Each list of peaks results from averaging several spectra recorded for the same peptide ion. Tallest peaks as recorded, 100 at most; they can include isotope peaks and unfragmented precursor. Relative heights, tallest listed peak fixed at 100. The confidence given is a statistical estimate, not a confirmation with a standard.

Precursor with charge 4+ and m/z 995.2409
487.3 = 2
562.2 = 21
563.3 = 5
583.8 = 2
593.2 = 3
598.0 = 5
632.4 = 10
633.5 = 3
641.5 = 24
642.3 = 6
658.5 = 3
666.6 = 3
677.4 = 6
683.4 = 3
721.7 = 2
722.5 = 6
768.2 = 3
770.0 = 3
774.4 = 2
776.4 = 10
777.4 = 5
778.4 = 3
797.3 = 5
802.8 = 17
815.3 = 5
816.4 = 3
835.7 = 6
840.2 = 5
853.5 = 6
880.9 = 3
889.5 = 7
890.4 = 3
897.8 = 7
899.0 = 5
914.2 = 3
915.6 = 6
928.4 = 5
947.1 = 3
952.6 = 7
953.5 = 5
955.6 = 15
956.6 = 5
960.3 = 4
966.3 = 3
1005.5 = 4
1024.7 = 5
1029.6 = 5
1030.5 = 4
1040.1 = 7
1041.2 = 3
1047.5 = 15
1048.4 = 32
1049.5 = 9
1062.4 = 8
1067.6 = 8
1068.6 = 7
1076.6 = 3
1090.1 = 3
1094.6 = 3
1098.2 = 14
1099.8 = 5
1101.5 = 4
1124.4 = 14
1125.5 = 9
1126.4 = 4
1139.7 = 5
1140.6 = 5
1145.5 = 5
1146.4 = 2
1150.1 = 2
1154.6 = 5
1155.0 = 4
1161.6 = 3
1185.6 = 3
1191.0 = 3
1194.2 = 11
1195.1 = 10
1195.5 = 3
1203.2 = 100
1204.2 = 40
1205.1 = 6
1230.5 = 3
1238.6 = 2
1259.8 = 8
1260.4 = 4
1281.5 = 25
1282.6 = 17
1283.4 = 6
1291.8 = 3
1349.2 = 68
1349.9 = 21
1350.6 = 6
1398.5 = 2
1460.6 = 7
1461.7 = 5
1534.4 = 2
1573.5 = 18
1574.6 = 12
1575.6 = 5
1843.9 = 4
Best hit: AAQGAFHGIVDYTELPLVSVDFNHDPHSAIVDGTQTR (prob. 0.99)
Modifications: none; Chemical formula: C176H265N49O57; Monoisotopic mass: 3976.9344 Da; Source protein: D-erythrose-4-phosphate dehydrogenase (epd, P0A9B6)
Peak annotations: 487.3 [y4-18], 562.2 [y5], 563.3 [y5 iso1], 641.5 [y12(2+)], 677.4 [y6], 683.4 [b7], 776.4 [y7], 777.4 [y7 iso1], 802.8 [y22(3+)], 853.5 [b9], 889.5 [y8], 890.4 [y8 iso1], 952.6 [b10], 953.5 [b10 iso1], 955.6 [y17(2+)], 1047.5 [y10], 1048.4 [y19(2+)], 1067.6 [b11], 1098.2 [y20(2+)], 1154.6 [y21(2+)], 1194.2 [y32(3+) or y22-18(2+)], 1203.2 [y22(2+)], 1230.5 [b12], 1259.8 [y23(2+)], 1281.5 [y12], 1282.6 [y12 iso1], 1291.8 [b24(2+)], 1349.2 [b25(2+)], 1460.6 [b14], 1461.7 [b14 iso1], 1573.5 [b15], 1574.6 [b15 iso1]

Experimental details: Sample source (organism): Escherichia coli. For these spectra the fragmentation method was CID. Fragment tolerance: 0.5 m/z.